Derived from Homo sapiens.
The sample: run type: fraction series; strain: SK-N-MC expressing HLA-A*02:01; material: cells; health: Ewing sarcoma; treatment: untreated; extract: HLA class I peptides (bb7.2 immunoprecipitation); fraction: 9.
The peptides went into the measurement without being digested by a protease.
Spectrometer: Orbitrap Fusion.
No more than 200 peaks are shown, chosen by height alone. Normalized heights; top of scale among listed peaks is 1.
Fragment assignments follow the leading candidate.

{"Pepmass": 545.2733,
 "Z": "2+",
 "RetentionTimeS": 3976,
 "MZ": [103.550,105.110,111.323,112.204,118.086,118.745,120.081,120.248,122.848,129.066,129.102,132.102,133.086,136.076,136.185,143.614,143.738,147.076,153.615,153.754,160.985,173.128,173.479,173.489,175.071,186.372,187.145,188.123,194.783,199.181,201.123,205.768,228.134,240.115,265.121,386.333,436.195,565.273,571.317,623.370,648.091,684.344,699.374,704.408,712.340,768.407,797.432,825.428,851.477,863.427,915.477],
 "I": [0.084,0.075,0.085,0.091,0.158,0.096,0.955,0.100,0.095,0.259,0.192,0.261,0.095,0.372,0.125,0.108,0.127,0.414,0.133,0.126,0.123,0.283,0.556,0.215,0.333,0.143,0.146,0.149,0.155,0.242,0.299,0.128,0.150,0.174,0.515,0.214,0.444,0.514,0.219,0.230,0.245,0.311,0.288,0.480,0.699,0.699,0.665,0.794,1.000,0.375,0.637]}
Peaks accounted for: 118.086 (y1 +V) | 265.121 (y2 +M(ox)) | 768.407 (y6) | 915.477 (y7 +F) | 175.071 (b2 +SS) | 565.273 (b5 +FSR) | 712.340 (b6 +F) | 825.428 (b7 +I) | 201.123 (y2-CH4SO) | 704.408 (y6-CH4SO) | 851.477 (y7-CH4SO) | 147.076 (a2) | 684.344 (a6) | 797.432 (a7) | 120.081 (F immonium)
Assignment: SSFSRFIM(ox)V (99%)
Modifications: oxidation on M8; Calculated mass: 1088.5325 Da; Mass error: -0.4 ppm; Backbone bonds with an ion: 6 of 8; Protein's organism: Homo sapiens; Precursor neutral mass: 1088.532 Da; Residues the ladder does not order: S4-R5